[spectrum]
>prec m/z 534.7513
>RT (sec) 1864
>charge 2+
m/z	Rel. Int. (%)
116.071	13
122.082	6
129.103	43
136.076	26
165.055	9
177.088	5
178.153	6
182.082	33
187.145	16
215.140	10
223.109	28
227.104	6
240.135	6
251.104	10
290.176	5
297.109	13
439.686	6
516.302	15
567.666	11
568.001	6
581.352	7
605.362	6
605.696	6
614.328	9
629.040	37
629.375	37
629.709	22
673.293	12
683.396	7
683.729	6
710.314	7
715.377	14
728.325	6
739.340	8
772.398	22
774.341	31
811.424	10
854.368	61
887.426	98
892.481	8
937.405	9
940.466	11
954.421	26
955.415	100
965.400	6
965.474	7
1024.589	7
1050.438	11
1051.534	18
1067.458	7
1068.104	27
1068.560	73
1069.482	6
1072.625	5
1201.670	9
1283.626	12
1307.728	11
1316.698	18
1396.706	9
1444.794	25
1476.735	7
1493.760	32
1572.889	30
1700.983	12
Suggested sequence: ITREQSGDY 95%
Modified residues: none
Mass error: -0.3 ppm
Explained intensity: 34%
Backbone bonds with an ion: 5 of 8
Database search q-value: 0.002
Protein: Neurotrimin (NTM, Q9P121)
Residues: 191-199
Observed mass: 1067.488 Da
Residues whose order the peaks leave open: R3-S6
Fragment assignments: 182.082 = y1, 297.109 = y2, 854.368 = y7, 955.415 = y8, 215.140 = b2, 715.377 = b6, 772.398 = b7, 887.426 = b8, 937.405 = y8-H2O, 187.145 = a2, 136.076 = imm Y

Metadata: Organism: Homo sapiens. The sample: strain: HCT116; material: colon cancer cells. These are peptides measured without any protease digest. Measurements were performed with Orbitrap Fusion Lumos as the instrument.